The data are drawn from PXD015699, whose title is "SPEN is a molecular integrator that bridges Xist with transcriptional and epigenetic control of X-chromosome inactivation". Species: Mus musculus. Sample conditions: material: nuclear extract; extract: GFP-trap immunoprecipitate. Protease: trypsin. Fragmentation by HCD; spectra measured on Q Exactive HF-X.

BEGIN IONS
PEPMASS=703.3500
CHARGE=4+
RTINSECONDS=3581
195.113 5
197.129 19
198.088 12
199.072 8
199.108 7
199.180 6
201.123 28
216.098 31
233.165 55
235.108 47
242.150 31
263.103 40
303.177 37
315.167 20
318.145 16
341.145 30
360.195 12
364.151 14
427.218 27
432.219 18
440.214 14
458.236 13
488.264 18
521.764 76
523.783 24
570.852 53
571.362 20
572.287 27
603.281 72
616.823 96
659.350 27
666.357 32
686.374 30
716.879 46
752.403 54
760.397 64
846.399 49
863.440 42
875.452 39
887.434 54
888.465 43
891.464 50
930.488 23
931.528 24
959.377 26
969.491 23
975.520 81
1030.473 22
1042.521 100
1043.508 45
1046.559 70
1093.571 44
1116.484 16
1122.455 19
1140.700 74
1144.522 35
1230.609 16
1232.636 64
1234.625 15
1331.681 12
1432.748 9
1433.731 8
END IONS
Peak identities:
  233.165 a2
  303.177 y2
  432.219 y3
  458.236 int(ATVW)
  488.264 y8^2
  523.783 y9^2
  616.823 y10^2
  659.350 y5
  666.357 y11^2
  716.879 y12^2
  752.403 y13^2
  760.397 y6
  975.520 y8
  1030.473 b9
  1046.559 y9
  1144.522 b10
  1232.636 y10
  1432.748 y12
Peptide matches:
1) LFTAHNNMTNYATVWASKTNLEQR (prob. 99%)
PTMs: none
Chemical formula: C123H188N36O38S
Intensity explained: 36%
Bonds covered: 12 of 23
From protein: ATP-dependent RNA helicase A (Dhx9, O70133)
Residues: 740-763
Species: Mus musculus
Observed mass: 2809.371 Da
Order not fixed by the main ion series: L1-T9, S17-K18, N20-L21, Q23-R24